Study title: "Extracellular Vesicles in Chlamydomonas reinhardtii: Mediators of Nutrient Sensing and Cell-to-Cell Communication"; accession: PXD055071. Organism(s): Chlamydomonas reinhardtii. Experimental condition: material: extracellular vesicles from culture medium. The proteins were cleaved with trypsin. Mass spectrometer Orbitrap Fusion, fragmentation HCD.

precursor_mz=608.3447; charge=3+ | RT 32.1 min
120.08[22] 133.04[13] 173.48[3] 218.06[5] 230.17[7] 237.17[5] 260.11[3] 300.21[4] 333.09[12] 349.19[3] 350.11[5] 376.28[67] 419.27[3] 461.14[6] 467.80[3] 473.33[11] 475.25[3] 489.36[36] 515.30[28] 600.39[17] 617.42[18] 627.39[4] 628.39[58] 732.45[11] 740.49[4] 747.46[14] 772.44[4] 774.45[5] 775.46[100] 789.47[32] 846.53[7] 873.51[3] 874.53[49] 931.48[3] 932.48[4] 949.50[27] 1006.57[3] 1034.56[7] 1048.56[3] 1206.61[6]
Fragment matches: 376.28 y1 +K[TMT6plex], 489.36 y2 +I, 617.42 y3 +Q, 732.45 y4 +D, 789.47 y5 +G, 949.50 y6 +C[Carbamidomethyl], 475.25 y6^2, 1048.56 y7 +V, 515.30 b3 +[TMT6plex]-GLD, 628.39 b4 +L, 775.46 b5 +F, 874.53 b6 +V, 1034.56 b7 +C[Carbamidomethyl], 1206.61 b9 +GD, 600.39 y3-NH3, 772.44 y5-NH3, 931.48 y6-H2O, 932.48 y6-NH3, 747.46 a5, 846.53 a6, 218.06 internal C[Carbamidomethyl]G, 260.11 internal VC[Carbamidomethyl], 333.09 internal C[Carbamidomethyl]GD, 461.14 internal C[Carbamidomethyl]GDQ, 120.08 imm(F), 133.04 imm(C(cam)), 230.17 whole tag
Plausible peptides:
1) [TMT6plex]-GLDLFVC[Carbamidomethyl]GDQIK[TMT6plex] (high)
Modifications: a TMT 6/10/11-plex tag on the N-terminus, carbamidomethylation on C7 and a TMT 6/10/11-plex tag on K12
Observed mass: 1822.012 Da
Stretches of unproven order: G1-D3